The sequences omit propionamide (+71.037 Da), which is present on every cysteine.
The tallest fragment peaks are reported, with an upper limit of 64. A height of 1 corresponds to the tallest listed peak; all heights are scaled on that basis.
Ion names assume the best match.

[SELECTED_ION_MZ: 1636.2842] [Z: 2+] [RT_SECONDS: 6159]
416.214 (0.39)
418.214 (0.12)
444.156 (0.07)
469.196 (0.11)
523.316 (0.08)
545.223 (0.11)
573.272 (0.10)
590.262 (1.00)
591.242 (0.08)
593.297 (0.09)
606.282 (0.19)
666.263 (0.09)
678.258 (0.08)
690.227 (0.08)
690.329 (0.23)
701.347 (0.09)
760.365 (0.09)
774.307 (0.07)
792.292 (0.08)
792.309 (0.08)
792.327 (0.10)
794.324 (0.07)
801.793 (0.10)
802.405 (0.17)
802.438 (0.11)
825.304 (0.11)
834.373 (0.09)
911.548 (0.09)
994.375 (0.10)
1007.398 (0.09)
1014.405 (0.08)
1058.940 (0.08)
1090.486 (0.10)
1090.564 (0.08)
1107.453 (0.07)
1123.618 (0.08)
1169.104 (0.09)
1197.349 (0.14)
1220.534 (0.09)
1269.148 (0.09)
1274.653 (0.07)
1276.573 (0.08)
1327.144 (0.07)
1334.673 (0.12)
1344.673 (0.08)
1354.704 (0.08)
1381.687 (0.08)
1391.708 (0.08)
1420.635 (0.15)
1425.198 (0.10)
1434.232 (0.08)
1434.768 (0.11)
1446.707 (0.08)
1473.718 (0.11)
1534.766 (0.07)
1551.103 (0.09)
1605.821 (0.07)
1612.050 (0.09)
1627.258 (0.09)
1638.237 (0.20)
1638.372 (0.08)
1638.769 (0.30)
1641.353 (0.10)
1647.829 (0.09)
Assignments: 590.262 y5, 416.214 y4, 802.405 y7, 994.375 b9, 1220.534 b11, 1627.258 precursor-NH3^2, 1647.829 y16, 792.309 b7, 1344.673 y26-H2O^2, 774.307 b7-H2O, 1107.453 b10
Best candidate: NYDGDVQSDILAQGFGSLGLMTSVLVCPDGK at M+1 - possible, 45%; NYDGDVQSDILAQ(deam)GFGSLGLMTSVLVCPDGK - possible, 40%
From protein: Isocitrate dehydrogenase [NADP], mitochondrial (IDH2, P48735)
Protein positions: 310-340
Protein's organism: Homo sapiens
Observed mass: 3270.554 Da (M+1 peak)

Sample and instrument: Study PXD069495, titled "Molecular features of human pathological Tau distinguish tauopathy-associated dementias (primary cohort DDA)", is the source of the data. The biological source of the sample is Homo sapiens. Sample conditions: material: cerebral cortex; clinical group: chronic traumatic encephalopathy; extract: sarkosyl-insoluble fraction. Protease used: trypsin. Which instrument? timsTOF Pro.